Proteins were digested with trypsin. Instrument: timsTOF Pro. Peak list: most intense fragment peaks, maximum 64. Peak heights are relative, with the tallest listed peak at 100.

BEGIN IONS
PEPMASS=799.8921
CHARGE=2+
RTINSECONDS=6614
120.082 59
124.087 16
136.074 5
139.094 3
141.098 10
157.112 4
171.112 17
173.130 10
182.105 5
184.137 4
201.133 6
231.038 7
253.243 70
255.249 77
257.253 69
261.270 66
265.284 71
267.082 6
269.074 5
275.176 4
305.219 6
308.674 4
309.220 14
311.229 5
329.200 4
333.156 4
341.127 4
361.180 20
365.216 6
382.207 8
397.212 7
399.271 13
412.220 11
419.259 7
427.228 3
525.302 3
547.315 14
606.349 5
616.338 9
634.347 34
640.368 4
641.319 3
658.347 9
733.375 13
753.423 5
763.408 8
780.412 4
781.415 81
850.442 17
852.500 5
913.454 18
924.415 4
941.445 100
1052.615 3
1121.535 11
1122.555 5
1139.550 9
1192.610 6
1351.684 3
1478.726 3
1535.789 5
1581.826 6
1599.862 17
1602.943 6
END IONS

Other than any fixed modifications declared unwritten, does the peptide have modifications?
Yes, this peptide carries a TMTpro tag on the N-terminus and carbamidomethylation on C5.

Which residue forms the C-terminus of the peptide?
D, that is, aspartate.

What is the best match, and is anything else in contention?
(tmtpro)-NQSFC(cam)PTVNLD
Posterior probability: 99%

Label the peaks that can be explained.
b1 419.259
b2 547.315
b3 634.347
b4 781.415
b5 941.445
b7 1139.550
y6-NH3 641.319
b3-H2O 616.338
b4-H2O 763.408
b5-NH3 924.415
b7-H2O 1121.535
a3 606.349
a4 753.423
a5 913.454
int. PTVN 412.220
int. PTVNL 525.302
imm. F 120.082

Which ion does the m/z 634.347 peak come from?
m/z 634.347, ion b3, the first 3 residues (NQS), charge 1+.

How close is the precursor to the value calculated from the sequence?
Theory gives m/z 799.8938; the error is then -2.2 ppm.

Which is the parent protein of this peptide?
Large ribosomal subunit protein uL15 (H671_7g18222, A0A061I0Q8), residues 66 to 76; it is shared, with other genes numbering 3.

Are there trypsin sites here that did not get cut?
None were missed.